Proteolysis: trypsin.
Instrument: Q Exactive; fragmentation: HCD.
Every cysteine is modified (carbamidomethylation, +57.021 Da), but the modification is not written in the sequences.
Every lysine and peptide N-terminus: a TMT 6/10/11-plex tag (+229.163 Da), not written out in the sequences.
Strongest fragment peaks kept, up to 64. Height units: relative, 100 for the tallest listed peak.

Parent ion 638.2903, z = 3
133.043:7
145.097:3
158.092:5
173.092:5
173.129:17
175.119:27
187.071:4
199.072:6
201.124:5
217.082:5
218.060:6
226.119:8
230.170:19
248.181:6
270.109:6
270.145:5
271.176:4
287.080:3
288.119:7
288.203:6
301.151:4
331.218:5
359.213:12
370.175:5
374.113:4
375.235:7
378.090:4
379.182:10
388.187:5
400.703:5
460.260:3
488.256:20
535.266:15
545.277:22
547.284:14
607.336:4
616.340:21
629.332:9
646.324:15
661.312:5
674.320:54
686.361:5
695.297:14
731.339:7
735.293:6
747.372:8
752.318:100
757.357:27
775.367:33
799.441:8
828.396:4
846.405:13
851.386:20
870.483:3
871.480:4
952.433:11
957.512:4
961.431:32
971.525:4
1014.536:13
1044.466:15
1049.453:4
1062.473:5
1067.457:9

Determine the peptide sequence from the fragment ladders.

Since the precursor at m/z 638.2903 has charge 3+, its neutral mass is 1911.849 Da.

y series, read from the C-terminus, beginning at water plus a proton (19.018):
y1 175.119: +156.101 = R
y2 288.203: +113.084 = L/I
y3 375.235: +87.032 = S
y4 535.266: +160.031 = C(+57.02)
y5 695.297: +160.031 = C(+57.02)
y6 752.318: +57.021 = G
y7 851.386: +99.068 = V
y8 952.433: +101.047 = T
y9 1067.457: +115.024 = D
End of the y ladder to MH+: 845.40 = residues left unassigned

From the N-terminus, the b series, with one proton (1.007) as its origin:
b1 359.213: +358.206 = E with the terminal +229.16
b2 488.256: +129.043 = E
b3 545.277: +57.021 = G
b4 674.320: +129.043 = E
b5 775.367: +101.047 = T
b6 846.405: +71.038 = A
b7 961.431: +115.026 = D
b8 1062.473: +101.042 = T

The peptide in the match is EEGETADTVGCCSLR, at 1911.851 Da by calculation. These steps cannot tell L from I.

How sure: 0.99
Ion assignments:
| m/z | ion |
|---|---|
| 175.119 | y_1+ |
| 288.203 | y_2+ |
| 375.235 | y_3+ |
| 535.266 | y_4+ |
| 695.297 | y_5+ |
| 752.318 | y_6+ |
| 851.386 | y_7+ |
| 952.433 | y_8+ |
| 1067.457 | y_9+ |
| 359.213 | b_1+ |
| 488.256 | b_2+ |
| 545.277 | b_3+ |
| 674.320 | b_4+ |
| 775.367 | b_5+ |
| 846.405 | b_6+ |
| 961.431 | b_7+ |
| 1062.473 | b_8+ |
| 158.092 | y_1-NH3+ |
| 271.176 | y_2-NH3+ |
| 735.293 | y_6-NH3+ |
| 1049.453 | y_9-H2O+ |
| 757.357 | b_5-H2O+ |
| 828.396 | b_6-H2O+ |
| 1044.466 | b_8-H2O+ |
| 331.218 | a_1+ |
| 460.260 | a_2+ |
| 646.324 | a_4+ |
| 747.372 | a_5+ |
| 145.097 | TA-CO internal |
| 173.092 | TA internal |
| 173.129 | TV-CO internal |
| 187.071 | EG internal |
| 199.072 | DT-H2O internal |
| 201.124 | TV internal |
| 217.082 | DT internal |
| 218.060 | GC internal |
| 270.109 | GET-H2O internal |
| 288.119 | GET internal |
| 378.090 | GCC internal |
| 133.043 | C(cam) immonium |
| 230.170 | whole tag |